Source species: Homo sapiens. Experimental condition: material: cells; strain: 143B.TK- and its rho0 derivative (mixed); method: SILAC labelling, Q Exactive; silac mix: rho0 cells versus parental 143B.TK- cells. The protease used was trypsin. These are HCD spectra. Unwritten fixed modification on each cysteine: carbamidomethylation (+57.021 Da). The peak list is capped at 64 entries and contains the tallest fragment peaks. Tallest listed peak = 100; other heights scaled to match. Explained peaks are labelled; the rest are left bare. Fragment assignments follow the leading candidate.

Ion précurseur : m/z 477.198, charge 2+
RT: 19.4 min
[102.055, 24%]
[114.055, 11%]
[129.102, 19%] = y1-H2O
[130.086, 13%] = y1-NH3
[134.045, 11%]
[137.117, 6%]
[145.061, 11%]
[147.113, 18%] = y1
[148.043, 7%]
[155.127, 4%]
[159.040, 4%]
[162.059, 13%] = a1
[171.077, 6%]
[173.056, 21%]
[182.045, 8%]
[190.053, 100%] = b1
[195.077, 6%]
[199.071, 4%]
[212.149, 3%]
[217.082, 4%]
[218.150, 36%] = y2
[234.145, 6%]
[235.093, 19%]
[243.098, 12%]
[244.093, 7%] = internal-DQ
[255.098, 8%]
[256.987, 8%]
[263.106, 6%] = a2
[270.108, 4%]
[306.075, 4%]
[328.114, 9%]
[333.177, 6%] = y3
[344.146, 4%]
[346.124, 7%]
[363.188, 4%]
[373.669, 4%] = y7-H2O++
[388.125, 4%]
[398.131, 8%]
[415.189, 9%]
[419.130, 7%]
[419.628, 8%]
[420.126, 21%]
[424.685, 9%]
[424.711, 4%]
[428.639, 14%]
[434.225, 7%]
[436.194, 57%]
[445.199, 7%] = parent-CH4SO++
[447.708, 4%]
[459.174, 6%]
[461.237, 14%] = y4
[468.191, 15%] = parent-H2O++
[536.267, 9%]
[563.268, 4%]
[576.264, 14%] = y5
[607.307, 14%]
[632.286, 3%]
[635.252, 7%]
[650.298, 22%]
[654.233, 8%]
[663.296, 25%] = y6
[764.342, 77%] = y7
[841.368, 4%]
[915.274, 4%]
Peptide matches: {"(+42.01)-M(+15.99)TSDQDAK": "99%"}
Modified residues: acetylation on the N-terminus and oxidation on M1 | Theoretical neutral mass: 952.3808 Da | Matched intensity: 46% | Protein: La-related protein 4B (LARP4B, Q92615) | Order not shown by the fragments: none